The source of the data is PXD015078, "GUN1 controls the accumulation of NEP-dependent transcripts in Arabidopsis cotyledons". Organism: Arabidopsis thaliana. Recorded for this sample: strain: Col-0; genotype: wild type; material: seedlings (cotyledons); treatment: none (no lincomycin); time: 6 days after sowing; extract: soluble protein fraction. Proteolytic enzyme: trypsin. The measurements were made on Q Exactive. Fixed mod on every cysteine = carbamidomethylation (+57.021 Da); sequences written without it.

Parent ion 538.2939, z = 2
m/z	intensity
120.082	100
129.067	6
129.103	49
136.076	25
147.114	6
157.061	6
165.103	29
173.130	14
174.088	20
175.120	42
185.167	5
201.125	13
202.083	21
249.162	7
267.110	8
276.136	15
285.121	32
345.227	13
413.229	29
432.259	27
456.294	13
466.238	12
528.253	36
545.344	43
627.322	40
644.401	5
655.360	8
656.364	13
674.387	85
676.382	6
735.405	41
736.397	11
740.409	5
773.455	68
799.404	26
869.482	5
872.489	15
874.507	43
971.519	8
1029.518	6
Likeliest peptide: NSTVEISGLR
Est. probability: 99%
Also possible: none
Mods: none; Share of listed intensity explained: 44%; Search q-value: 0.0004; Measured neutral mass: 1074.573 Da; Order not fixed by the main ion series: N1-S2, G8-L9
Ion assignments: 173.130 = TV-CO internal; 174.088 = a(2); 175.120 = y(1); 201.125 = TV internal; 202.083 = b(2); 285.121 = b(3)-H2O; 345.227 = y(3); 432.259 = y(4); 545.344 = y(5); 674.387 = y(6); 773.455 = y(7); 874.507 = y(8)